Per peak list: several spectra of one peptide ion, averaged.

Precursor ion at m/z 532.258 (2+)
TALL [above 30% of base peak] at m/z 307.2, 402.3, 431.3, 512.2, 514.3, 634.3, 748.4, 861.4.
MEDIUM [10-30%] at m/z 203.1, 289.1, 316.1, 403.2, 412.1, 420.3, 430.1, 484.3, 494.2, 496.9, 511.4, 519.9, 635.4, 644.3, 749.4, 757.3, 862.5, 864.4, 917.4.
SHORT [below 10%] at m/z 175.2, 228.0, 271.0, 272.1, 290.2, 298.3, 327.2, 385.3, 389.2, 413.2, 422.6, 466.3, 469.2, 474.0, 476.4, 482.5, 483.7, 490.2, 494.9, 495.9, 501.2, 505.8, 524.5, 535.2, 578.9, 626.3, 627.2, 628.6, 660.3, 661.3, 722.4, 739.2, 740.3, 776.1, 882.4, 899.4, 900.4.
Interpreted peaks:
y2+ +C[Carbamidomethyl]K	307.2
y3+ +L	420.3
y4+ +D	535.2
y5+ +V	634.3
y6+ +N	748.4
y7+ +L	861.4
y7++	431.3
b2+ +SD	203.1
b3+ +L	316.1
b4+ +N	430.1
b6+ +VD	644.3
b7+ +L	757.3
b8+ +C[Carbamidomethyl]	917.4
y2-H2O+	289.1
y3-H2O+	402.3
b4-H2O+	412.1
b5-NH3+	512.2
b6-H2O+	626.3
b6-NH3+	627.2
b7-NH3+	740.3
b8-H2O+	899.4
b8-NH3+	900.4
a2+	175.2
y5+ isotope	635.4
y6+ isotope	749.4
y7+ isotope	862.5
First choice: SDLNVDLC[Carbamidomethyl]K
Assignment confidence: 99%
Modifications: carbamidomethylation on C8
Chemical formula: C43H74N12O17S
Intensity explained: 64%
Protein match: Uncharacterized helicase C694.02 (SPAC694.02, Q9P7T8)
Protein's organism: Schizosaccharomyces pombe
Stretches of unproven order: S1-D2

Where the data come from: Taxonomy: Schizosaccharomyces pombe. Peptides were fragmented with CID. Fragment tolerance: 0.5 m/z.